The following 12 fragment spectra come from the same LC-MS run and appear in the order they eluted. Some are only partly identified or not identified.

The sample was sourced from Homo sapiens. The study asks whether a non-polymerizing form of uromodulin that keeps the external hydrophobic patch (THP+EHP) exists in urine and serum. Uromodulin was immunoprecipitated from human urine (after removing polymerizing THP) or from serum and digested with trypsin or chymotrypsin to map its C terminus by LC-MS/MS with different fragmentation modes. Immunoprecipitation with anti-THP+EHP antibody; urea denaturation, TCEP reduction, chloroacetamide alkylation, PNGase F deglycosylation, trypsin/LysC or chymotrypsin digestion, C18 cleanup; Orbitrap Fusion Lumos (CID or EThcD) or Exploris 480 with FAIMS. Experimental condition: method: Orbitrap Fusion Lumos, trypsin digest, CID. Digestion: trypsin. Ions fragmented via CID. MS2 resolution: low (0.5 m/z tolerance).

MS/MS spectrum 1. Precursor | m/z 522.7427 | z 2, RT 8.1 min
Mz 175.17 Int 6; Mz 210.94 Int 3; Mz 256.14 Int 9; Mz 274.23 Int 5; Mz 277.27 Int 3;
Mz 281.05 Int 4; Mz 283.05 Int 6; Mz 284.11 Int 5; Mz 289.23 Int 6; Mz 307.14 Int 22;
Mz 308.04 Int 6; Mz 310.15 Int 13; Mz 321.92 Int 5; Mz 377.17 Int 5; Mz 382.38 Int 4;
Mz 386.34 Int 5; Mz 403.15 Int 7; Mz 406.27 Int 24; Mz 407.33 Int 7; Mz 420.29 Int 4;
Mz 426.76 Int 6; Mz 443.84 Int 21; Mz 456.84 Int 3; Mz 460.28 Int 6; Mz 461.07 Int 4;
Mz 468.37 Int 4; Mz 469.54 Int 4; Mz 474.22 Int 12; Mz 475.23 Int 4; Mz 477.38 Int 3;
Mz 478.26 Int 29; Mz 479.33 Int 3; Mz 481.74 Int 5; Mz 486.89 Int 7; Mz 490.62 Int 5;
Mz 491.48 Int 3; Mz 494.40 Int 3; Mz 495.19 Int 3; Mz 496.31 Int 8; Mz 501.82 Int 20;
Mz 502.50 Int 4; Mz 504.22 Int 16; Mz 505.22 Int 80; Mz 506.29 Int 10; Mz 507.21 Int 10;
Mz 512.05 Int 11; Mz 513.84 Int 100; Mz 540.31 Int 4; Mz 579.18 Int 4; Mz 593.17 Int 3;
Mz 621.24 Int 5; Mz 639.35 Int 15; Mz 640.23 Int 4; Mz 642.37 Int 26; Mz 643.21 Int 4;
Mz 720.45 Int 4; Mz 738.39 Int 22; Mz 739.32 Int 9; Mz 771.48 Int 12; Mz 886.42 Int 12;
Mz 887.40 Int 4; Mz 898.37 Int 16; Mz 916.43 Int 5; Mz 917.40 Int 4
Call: GTDEHVVC(+57.02)K, very strong
From protein: Immunoglobulin heavy constant mu (IGHM, P01871)
Order taken from the database: G1-T2
Fragment ions: 256.14 b3-H2O, 274.23 b3, 289.23 y2-H2O, 307.14 y2, 403.15 b4, 406.27 y3, 407.33 y3 isotope, 443.84 y7++, 505.22 y4, 506.29 y4 isotope, 513.84 precursor-H2O++, 540.31 b5, 621.24 b6-H2O, 639.35 b6, 640.23 b6 isotope, 642.37 y5, 643.21 y5 isotope, 720.45 b7-H2O, 738.39 b7, 739.32 b7 isotope, 771.48 y6, 886.42 y7, 887.40 y7 isotope, 898.37 b8

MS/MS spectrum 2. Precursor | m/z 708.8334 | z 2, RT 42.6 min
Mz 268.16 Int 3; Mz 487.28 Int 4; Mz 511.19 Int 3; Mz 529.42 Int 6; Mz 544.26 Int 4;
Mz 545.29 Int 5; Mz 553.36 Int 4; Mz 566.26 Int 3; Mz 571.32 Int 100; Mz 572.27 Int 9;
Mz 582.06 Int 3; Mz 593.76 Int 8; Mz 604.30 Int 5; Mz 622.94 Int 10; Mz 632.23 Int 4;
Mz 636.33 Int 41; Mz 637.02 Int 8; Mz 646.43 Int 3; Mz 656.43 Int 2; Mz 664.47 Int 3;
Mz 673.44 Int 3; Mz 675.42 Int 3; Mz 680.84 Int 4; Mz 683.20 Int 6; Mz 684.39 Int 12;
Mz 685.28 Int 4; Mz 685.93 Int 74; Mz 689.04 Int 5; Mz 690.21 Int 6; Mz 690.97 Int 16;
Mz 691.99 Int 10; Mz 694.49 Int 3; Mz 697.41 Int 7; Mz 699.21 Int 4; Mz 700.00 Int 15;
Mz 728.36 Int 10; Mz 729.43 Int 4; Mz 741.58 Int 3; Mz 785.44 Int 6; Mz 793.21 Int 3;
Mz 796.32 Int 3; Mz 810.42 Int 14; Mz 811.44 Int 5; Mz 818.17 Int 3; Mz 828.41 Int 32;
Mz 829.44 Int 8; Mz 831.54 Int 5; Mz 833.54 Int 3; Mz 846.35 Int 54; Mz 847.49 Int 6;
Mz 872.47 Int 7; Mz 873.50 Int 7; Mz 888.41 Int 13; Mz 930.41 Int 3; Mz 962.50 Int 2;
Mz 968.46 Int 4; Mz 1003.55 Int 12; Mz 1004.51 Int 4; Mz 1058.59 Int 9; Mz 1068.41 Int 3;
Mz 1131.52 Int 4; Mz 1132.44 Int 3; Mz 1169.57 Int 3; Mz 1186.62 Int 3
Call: ATLQDC(+57.02)PSGPWGK, strong
From protein: CD5 antigen-like (CD5L, O43866)
Order taken from the database: P7-S8, P10-K13
Fragment ions: 268.16 b3-H2O, 487.28 y4, 529.42 b5, 544.26 y5, 622.94 y11++, 673.44 y12++, 700.00 precursor-H2O++, 728.36 y7, 729.43 y7 isotope, 888.41 y8, 930.41 b9, 1003.55 y9, 1004.51 y9 isotope, 1131.52 y10, 1132.44 y10 isotope

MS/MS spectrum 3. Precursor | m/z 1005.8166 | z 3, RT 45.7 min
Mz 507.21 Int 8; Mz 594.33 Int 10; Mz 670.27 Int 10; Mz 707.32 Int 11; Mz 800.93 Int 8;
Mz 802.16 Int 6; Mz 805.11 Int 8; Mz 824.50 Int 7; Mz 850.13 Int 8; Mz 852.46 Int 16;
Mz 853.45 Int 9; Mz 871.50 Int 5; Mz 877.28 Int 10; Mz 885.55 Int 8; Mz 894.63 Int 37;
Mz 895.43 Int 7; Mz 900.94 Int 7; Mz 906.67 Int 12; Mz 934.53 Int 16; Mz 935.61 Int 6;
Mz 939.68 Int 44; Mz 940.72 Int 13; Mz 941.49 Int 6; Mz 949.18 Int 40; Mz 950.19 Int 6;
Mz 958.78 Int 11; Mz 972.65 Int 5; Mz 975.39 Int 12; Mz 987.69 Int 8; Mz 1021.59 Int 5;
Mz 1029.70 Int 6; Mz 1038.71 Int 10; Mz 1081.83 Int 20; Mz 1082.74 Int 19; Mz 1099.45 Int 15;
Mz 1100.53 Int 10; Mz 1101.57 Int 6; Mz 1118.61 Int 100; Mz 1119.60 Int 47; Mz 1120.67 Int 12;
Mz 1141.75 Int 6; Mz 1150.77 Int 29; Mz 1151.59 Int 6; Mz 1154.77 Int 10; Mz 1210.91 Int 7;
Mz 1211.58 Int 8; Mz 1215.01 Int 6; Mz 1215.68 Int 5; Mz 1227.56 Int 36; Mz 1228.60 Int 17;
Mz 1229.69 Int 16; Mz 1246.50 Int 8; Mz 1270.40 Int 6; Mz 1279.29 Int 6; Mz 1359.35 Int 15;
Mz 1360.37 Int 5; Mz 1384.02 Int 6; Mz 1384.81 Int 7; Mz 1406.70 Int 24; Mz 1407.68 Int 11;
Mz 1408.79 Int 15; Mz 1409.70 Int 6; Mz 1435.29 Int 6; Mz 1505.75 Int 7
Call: VVVC(+57.02)QEHSC(+57.02)KPGQVC(+57.02)QPSGGILSC(+57.02)VTK as its M+1 isotope, strong
From protein: IgGFc-binding protein (FCGBP, Q9Y6R7)
Order taken from the database: P11-Q13, C15-Q16, G19-I21, C24-K27
Fragment ions: 507.21 y4, 594.33 y5, 707.32 y6, 805.11 b14++, 852.46 b7, 853.45 b7 isotope, 894.63 y17++, 906.67 y24+++, 934.53 y9, 935.61 y9 isotope, 939.68 y25+++, 949.18 b16++, 958.78 y18++, 1021.59 y10, 1029.70 y19-H2O++, 1038.71 y19++, 1099.45 b9, 1100.53 b9 isotope, 1118.61 y11, 1119.60 y11 isotope, 1141.75 y21-H2O++, 1150.77 y21++, 1154.77 b21++, 1215.01 y22++, 1227.56 b10, 1228.60 b10 isotope, 1279.29 y23++, 1359.35 y24++, 1406.70 y13, 1407.68 y13 isotope, 1408.79 y25++, 1505.75 y14

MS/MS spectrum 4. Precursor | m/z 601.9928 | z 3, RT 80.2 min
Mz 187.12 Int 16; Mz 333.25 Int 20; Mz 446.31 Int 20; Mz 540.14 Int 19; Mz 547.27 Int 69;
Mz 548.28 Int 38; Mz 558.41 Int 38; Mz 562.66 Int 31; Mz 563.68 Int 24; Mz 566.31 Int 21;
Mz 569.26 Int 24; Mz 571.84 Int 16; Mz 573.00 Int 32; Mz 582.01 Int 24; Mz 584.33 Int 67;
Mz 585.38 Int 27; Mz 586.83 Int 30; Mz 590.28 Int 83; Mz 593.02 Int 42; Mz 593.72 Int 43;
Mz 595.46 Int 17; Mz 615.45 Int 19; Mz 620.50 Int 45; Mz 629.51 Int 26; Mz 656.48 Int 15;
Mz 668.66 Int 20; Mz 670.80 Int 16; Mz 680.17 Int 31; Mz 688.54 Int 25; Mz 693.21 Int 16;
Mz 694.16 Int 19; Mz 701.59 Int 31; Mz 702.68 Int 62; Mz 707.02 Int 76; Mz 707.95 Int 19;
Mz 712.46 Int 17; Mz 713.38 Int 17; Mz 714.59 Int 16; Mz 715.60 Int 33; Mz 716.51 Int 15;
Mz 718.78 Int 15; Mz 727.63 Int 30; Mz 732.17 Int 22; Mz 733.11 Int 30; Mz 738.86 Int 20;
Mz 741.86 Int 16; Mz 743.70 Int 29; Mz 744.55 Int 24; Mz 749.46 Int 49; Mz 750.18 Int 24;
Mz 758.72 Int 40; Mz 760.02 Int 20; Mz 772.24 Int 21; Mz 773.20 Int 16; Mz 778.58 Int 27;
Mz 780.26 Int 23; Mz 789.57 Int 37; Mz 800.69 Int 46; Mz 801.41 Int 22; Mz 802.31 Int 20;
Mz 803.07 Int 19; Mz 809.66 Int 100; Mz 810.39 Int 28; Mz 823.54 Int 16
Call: SVTLQIYN(+0.98)HSLTLSAR, moderate; SVTLQ(+0.98)IYNHSLTLSAR, very weak
From protein: IgGFc-binding protein (FCGBP, Q9Y6R7)
Fragment ions (first sequence): 187.12 b2, 333.25 y3, 446.31 y4, 547.27 y5, 582.01 y10++, 629.51 b11++ or y11-H2O++, 680.17 b12++, 702.68 y12++, 758.72 y13++, 780.26 b14++, 809.66 y14++

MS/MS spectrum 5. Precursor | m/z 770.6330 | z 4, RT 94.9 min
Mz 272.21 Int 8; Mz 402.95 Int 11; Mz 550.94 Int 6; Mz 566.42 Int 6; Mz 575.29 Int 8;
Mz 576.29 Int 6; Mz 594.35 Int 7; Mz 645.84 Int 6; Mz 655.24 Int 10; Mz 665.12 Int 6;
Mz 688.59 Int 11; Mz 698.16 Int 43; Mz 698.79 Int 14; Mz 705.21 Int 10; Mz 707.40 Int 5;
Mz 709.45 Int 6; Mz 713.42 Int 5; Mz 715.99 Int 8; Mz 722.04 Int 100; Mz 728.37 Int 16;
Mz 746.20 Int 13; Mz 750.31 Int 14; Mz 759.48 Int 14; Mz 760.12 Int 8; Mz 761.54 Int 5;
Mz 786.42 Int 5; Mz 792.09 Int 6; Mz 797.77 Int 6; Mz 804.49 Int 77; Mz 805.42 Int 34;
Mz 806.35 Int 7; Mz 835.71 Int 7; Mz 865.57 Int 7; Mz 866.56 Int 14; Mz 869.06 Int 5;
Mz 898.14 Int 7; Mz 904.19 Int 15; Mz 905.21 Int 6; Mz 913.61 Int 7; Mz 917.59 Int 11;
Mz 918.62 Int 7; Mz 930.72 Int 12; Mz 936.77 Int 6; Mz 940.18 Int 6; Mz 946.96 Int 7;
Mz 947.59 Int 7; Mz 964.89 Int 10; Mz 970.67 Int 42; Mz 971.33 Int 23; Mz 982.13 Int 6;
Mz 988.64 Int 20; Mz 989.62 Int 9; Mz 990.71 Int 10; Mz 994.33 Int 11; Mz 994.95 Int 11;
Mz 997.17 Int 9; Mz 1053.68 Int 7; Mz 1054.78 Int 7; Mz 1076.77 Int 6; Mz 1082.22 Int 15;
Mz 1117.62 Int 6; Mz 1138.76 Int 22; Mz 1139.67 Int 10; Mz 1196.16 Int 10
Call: VAAEDWKKGDTFSCMVGHEALPLAFTQK, very strong
From protein: Immunoglobulin heavy constant alpha 1 (IGHA1, P01876)
Order taken from the database: A3-K8, G9-D10, S13-G17, A24-K28
Fragment ions: 402.95 y7++, 594.35 y5, 698.16 b19+++, 707.40 y6, 722.04 b20+++, 759.48 b21+++, 804.49 y7, 805.42 y7 isotope, 866.56 y16++, 913.61 b17++, 917.59 y8, 918.62 y8 isotope, 940.18 y17++, 970.67 y26+++, 988.64 y9, 989.62 y9 isotope, 990.71 y18++, 994.33 y27+++, 1076.77 y20++, 1082.22 b20++, 1117.62 y10, 1138.76 b21++

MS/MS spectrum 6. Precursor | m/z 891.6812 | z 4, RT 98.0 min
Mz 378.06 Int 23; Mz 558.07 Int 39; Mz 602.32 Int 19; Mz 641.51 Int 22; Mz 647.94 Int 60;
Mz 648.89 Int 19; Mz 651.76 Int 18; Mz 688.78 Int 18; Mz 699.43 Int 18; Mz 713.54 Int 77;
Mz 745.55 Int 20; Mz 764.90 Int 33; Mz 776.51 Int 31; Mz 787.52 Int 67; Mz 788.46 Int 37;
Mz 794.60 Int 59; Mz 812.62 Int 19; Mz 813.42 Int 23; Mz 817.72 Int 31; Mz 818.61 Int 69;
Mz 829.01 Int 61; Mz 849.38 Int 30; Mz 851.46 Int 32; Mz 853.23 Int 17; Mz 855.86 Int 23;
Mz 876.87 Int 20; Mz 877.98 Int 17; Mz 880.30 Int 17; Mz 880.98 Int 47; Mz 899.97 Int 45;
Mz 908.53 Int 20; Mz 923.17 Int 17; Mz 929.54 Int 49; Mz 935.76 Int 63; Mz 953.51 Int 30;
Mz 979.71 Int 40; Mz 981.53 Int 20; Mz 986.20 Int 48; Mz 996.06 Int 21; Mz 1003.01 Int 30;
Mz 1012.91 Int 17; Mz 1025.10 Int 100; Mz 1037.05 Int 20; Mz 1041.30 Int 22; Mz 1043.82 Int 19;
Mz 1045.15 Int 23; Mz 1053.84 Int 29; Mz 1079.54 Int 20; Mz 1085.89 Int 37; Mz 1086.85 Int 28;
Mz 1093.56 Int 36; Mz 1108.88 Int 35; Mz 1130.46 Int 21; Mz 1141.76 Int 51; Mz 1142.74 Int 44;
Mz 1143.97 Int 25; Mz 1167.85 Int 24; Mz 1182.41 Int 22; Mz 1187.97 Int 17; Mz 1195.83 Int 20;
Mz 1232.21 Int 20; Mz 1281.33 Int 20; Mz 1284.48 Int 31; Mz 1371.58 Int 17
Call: VYDLHGSC(+57.02)SYVLAQVC(+57.02)HPKPGDEDFSIVLEK as its M+1 isotope, moderate; VYDLHGSC(+57.02)SYVLAQ(+0.98)VC(+57.02)HPKPGDEDFSIVLEK, very weak
From protein: IgGFc-binding protein (FCGBP, Q9Y6R7)
Fragment ions (first sequence): 378.06 b3, 641.51 b11++, 787.52 y14++, 794.60 y21+++, 829.01 b22+++, 855.86 y15++, 935.76 y16++, 1025.10 y27+++, 1043.82 b18++, 1079.54 y9, 1141.76 y20++, 1182.41 b10

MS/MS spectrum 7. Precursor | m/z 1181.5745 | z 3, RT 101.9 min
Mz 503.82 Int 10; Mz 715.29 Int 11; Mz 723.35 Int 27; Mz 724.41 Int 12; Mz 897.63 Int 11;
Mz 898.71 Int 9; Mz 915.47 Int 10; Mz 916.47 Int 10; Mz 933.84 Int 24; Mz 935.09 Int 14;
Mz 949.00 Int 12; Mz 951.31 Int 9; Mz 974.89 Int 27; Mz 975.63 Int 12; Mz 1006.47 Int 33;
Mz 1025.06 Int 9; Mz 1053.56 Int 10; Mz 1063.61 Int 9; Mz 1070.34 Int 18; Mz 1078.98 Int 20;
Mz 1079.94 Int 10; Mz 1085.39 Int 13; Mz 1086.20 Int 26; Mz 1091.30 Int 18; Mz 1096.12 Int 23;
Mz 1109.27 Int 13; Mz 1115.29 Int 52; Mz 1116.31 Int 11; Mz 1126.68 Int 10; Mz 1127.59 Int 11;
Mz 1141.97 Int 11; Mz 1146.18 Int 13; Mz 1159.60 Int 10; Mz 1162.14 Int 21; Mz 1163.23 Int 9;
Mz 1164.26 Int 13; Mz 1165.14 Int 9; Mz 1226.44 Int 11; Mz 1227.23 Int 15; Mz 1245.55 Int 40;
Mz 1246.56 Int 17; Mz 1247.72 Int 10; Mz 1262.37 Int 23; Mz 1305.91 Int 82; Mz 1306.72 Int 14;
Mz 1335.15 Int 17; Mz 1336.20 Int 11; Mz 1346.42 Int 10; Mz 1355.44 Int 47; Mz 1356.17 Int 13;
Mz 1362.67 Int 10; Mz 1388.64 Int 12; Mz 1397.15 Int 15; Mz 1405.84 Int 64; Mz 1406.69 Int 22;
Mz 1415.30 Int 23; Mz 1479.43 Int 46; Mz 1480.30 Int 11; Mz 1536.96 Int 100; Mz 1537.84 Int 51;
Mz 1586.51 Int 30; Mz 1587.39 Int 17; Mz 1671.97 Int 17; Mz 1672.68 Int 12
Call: SLGNVN(+0.98)FTVSAEALESQELC(+57.02)GTEVPSVPEHGRK, strong
From protein: Alpha-2-macroglobulin (A2M, P01023)
Order taken from the database: S1-L2, G3-N4, E15-V24, P25-V27, P28-K33
Fragment ions: 503.82 y9++, 715.29 b7-H2O, 723.35 y6, 724.41 y6 isotope, 915.47 b9-H2O, 916.47 b9-NH3, 1006.47 y9, 1025.06 y28+++, 1070.34 y19++, 1091.30 b11, 1115.29 y31+++, 1126.68 y20++, 1146.18 b22-H2O++, 1162.14 y21++, 1226.44 y22++, 1262.37 y23++, 1305.91 y24++, 1355.44 y25++, 1405.84 y26++, 1479.43 y27++, 1536.96 y28++, 1586.51 y29++, 1671.97 y31++

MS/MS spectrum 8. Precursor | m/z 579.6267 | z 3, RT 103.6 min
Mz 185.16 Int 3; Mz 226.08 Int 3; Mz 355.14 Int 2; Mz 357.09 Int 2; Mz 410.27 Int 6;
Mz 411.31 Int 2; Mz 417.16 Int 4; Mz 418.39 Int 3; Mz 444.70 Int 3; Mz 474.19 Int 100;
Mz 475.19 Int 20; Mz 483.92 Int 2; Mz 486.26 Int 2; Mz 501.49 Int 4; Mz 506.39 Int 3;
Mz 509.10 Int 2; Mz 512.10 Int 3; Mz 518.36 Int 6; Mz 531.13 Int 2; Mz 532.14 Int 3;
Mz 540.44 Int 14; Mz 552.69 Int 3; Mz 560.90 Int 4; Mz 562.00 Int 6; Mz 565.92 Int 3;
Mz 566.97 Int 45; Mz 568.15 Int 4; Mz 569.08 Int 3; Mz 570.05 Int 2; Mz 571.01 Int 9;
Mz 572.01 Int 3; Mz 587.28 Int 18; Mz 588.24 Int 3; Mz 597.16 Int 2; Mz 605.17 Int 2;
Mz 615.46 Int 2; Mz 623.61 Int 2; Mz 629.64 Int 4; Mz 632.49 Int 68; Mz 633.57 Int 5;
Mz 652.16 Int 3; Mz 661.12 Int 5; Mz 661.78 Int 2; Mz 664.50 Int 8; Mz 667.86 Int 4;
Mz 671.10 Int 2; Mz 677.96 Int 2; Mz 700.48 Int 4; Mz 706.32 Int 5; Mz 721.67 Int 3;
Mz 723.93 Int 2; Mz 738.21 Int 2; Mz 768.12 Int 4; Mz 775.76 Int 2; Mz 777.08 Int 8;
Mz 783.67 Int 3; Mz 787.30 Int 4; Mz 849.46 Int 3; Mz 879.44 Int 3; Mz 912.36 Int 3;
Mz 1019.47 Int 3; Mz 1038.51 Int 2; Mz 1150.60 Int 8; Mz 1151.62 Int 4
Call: ALPQPQN(+0.98)VTSLLGC(+57.02)TH, moderate; ALPQPQ(+0.98)NVTSLLGC(+57.02)TH, very weak
From protein: Hemopexin (HPX, P02790)
Fragment ions (first sequence): 185.16 b2, 410.27 b4, 411.31 b4 isotope, 417.16 y3, 444.70 y8++, 474.19 y4, 475.19 y4 isotope, 566.97 b11-H2O++, 587.28 y5, 588.24 y5 isotope, 632.49 b12++, 664.50 y12++, 700.48 y6, 777.08 y14++, 787.30 y7, 849.46 b8, 1150.60 b11, 1151.62 b11 isotope

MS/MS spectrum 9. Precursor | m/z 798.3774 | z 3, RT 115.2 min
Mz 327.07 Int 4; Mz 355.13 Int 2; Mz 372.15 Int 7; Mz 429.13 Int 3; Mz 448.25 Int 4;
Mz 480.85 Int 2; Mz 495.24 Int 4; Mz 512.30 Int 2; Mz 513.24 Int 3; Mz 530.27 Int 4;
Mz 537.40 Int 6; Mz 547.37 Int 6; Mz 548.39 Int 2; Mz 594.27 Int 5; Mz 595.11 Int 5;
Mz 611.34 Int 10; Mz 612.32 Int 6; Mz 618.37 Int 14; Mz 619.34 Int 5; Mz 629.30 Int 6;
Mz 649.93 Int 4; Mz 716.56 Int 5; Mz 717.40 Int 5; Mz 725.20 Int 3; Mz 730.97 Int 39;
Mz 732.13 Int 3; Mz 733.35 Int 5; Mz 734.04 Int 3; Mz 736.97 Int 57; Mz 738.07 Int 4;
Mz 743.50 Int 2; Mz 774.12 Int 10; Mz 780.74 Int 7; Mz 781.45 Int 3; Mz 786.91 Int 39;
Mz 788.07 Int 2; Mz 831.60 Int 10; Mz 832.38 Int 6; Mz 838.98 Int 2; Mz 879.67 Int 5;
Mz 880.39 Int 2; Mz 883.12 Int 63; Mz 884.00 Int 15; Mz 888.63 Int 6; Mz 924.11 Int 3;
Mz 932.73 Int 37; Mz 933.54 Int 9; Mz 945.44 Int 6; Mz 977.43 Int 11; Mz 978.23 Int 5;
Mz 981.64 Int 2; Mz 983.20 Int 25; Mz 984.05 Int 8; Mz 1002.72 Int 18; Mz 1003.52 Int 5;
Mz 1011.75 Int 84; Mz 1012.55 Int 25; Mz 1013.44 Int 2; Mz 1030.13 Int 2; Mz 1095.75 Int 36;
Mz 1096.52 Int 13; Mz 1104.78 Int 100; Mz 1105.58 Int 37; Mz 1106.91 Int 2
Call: QWGTVC(+57.02)DDGWDIKDVAVLC(+57.02)R, very strong
From protein: CD5 antigen-like (CD5L, O43866)
Order taken from the database: Q1-G3, T4-C6, G9-K13, C19-R20
Fragment ions: 355.13 b3-NH3, 372.15 b3, 448.25 y3, 547.37 y4, 548.39 y4 isotope, 618.37 y5, 619.34 y5 isotope, 716.56 y12++, 774.12 y13++, 781.45 b13++, 831.60 y14++, 838.98 b14++, 888.63 b15++, 924.11 b16++, 1002.72 y17-H2O++, 1011.75 y17++, 1030.13 b18++

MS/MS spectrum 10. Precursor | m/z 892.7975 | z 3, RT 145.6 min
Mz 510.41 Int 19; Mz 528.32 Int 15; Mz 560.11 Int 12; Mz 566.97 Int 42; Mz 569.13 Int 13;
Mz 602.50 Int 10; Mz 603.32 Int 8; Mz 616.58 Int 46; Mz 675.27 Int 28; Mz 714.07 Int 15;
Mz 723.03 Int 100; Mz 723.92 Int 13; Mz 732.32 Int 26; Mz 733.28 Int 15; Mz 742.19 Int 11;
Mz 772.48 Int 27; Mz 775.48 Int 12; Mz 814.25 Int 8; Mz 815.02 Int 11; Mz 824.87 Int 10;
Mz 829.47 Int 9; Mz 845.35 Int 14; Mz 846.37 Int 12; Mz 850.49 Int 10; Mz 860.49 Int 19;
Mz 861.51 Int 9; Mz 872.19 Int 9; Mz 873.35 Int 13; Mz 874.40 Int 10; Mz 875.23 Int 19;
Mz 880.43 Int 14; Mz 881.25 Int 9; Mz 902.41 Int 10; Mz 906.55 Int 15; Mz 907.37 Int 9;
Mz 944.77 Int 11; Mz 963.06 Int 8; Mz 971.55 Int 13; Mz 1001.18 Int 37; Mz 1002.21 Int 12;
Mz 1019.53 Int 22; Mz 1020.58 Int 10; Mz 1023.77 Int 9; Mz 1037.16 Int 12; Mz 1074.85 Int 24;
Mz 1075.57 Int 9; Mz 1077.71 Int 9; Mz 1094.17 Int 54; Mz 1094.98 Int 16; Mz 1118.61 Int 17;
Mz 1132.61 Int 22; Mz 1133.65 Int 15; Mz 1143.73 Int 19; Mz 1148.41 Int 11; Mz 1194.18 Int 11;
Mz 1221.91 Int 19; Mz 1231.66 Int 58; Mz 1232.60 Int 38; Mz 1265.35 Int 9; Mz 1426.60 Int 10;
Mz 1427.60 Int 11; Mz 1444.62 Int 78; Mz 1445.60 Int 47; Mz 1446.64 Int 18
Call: FNRPFLMIIVPTDTQNIFFM(+15.99)SK as its M+1 isotope, strong
From protein: Alpha-1-antichymotrypsin (SERPINA3, P01011)
Order taken from the database: F1-L6, P11-Q15
Fragment ions: 510.41 b8++, 528.32 y4, 566.97 b9++, 616.58 b10++, 675.27 y5, 723.03 y12++, 772.48 y13++, 775.48 b6, 902.41 y7, 906.55 b7, 907.37 b7 isotope, 944.77 b16++, 1001.18 b17++, 1019.53 b8, 1020.58 b8 isotope, 1074.85 b18++, 1132.61 b9, 1133.65 b9 isotope, 1148.41 b19++, 1221.91 b20++, 1231.66 b10, 1232.60 b10 isotope, 1265.35 b21++, 1427.60 y12-NH3, 1444.62 y12, 1445.60 y12 isotope

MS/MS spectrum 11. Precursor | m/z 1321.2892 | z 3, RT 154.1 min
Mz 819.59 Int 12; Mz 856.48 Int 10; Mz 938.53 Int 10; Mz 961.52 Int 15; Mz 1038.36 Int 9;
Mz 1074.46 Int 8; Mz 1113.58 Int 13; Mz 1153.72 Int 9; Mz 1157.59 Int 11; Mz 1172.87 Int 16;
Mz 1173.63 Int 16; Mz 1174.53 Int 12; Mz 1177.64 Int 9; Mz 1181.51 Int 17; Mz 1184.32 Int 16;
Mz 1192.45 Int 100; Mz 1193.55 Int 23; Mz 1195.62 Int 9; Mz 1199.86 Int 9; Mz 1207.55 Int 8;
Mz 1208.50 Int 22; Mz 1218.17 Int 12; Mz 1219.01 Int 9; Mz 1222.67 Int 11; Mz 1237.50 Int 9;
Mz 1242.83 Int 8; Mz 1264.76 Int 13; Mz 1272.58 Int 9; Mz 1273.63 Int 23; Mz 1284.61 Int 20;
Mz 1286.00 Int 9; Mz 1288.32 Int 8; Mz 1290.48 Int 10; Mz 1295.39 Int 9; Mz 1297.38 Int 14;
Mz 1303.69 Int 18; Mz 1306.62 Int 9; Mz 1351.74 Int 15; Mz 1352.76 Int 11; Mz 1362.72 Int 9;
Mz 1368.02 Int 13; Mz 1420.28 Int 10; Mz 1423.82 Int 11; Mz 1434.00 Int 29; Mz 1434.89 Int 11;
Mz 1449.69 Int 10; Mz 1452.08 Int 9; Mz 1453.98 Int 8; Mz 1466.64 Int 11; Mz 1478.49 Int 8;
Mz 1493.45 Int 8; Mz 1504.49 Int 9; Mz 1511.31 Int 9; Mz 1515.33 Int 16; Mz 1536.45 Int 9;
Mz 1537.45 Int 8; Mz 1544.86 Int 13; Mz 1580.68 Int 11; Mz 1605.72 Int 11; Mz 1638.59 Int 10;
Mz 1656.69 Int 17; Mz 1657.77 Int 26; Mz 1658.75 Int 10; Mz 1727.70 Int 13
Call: YRGDQDATMSILDISMMTGFAPDTDDLKQLANGVDR as its M+1 isotope, weak; YRGDQDATMSILDISMMTGFAPDTDDLKQLAN(+0.98)GVDR, very weak
Fragment ions (first sequence): 1038.36 b9, 1113.58 y10, 1192.45 b22-H2O++, 1351.74 b12, 1352.76 b12 isotope, 1466.64 b13, 1656.69 y15, 1727.70 y16

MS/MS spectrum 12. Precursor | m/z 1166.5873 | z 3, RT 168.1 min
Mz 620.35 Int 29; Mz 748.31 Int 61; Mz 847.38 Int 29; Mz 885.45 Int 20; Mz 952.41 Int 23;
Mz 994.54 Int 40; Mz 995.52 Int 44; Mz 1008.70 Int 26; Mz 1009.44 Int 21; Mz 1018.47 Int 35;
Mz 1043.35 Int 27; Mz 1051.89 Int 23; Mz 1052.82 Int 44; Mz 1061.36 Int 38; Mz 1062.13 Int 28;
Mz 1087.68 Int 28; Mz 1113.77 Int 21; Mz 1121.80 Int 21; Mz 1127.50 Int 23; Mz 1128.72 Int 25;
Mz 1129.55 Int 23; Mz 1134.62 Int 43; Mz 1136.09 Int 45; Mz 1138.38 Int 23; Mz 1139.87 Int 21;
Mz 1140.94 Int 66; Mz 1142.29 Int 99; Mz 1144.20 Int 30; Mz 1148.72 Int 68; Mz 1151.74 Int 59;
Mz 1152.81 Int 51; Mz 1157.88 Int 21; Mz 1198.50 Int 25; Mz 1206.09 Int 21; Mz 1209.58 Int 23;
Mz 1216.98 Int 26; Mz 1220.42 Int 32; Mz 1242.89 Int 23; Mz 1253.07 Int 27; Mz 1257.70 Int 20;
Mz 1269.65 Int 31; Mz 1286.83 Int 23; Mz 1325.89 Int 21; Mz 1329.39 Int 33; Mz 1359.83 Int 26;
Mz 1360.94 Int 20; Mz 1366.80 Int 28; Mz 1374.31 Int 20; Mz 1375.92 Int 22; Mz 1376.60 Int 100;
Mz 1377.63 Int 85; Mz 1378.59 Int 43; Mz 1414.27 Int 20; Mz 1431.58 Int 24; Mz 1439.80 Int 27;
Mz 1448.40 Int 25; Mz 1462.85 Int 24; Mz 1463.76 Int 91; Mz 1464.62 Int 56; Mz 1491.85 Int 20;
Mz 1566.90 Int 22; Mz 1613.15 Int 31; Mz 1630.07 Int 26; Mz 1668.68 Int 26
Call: EQLNLRESATITC(+57.02)LVTGFSPADVFVQWMQR as its M+1 isotope, weak; EQLN(+0.98)LRESATITC(+57.02)LVTGFSPADVFVQWMQR, very weak
Fragment ions (first sequence): 620.35 y4, 748.31 y5, 847.38 y6, 952.41 b8-H2O, 994.54 y7, 1008.70 b18-H2O++, 1061.36 b19++, 1121.80 y19++, 1136.09 b21-H2O++, 1325.89 b24++, 1376.60 y11, 1377.63 y11 isotope, 1463.76 y12, 1464.62 y12 isotope